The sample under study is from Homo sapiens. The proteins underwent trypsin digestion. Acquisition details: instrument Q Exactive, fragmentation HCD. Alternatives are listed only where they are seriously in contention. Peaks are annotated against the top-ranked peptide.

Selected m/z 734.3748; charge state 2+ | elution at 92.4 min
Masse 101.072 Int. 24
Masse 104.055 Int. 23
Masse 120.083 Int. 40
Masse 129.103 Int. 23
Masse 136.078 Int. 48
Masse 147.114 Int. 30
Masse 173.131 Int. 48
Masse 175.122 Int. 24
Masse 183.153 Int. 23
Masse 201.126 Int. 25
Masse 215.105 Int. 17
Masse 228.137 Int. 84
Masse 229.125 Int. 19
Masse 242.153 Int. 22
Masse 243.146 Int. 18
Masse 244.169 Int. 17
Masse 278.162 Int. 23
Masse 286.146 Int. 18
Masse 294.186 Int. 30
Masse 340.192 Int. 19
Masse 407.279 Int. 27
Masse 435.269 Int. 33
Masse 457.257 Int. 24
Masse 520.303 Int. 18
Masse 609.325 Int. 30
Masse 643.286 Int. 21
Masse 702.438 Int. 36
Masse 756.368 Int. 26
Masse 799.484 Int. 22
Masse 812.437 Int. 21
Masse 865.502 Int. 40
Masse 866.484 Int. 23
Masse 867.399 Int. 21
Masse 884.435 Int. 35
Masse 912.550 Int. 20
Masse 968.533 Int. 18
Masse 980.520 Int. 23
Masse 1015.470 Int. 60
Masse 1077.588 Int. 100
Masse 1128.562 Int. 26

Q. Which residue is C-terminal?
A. Lysine, K.

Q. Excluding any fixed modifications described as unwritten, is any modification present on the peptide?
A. No.

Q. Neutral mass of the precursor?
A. Take the m/z, subtract 1.00728, multiply what remains by 2, and you get 1466.735 Da.

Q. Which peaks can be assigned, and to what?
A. 147.114 is y1 +K, 278.162 is y2 +M, 643.286 is y5 +DYS, 756.368 is y6 +L, 884.435 is y7 +Q, 1015.470 is y8 +M, 1128.562 is y9 +L, 340.192 is b3 +EPL, 129.103 is y1-H2O, 867.399 is y7-NH3, 435.269 is b4-H2O, 101.072 is Q immonium, 104.055 is M immonium, 136.078 is Y immonium

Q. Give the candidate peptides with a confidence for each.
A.
  EPLLMQLDYSMK, probability 99%

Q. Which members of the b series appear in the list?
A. b3.

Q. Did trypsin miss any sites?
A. Count: 0.